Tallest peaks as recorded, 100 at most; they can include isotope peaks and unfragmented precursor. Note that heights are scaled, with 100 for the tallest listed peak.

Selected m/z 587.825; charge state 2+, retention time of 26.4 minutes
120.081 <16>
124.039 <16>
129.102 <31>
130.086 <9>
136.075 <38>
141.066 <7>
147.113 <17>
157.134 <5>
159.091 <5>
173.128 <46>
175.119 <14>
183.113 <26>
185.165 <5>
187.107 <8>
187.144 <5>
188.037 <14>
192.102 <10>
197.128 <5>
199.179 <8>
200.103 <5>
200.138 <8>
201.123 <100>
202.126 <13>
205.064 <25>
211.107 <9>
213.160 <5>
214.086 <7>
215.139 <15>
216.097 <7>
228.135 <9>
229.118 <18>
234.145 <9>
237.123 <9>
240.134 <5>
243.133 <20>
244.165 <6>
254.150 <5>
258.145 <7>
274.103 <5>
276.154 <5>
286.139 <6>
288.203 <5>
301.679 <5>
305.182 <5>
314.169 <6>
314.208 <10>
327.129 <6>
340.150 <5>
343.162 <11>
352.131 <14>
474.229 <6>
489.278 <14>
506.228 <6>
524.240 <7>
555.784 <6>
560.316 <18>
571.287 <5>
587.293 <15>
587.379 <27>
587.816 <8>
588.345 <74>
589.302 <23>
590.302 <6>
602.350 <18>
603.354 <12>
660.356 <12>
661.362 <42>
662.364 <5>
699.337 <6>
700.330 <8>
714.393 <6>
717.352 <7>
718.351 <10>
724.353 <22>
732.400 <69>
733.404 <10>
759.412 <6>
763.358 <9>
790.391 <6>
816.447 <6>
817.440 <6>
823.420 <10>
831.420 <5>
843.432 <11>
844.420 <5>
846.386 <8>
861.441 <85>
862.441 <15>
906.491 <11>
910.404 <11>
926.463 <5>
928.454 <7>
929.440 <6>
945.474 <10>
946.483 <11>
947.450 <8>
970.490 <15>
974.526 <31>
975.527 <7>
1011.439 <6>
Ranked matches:
1. SLIEATATNVR (almost certain, 99%)
Bond coverage: 7 of 10; Neutral mass: 1173.635 Da
Assigned peaks: y(1) (175.119), y(4) (489.278), y(5) (560.316), y(6) (661.362), y(7) (732.400), y(8) (861.441), y(9) (974.526), b(2) (201.123), b(3) (314.208), y(7)-H2O (714.393), y(8)-H2O (843.432), y(8)-NH3 (844.420), b(2)-H2O (183.113), a(2) (173.128), IEA internal (314.169), b(2) isotope (202.126), y(6) isotope (662.364), y(7) isotope (733.404), y(8) isotope (862.441), y(9) isotope (975.527)

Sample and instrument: Digestion of the proteins employed trypsin. Fragmentation mode: HCD.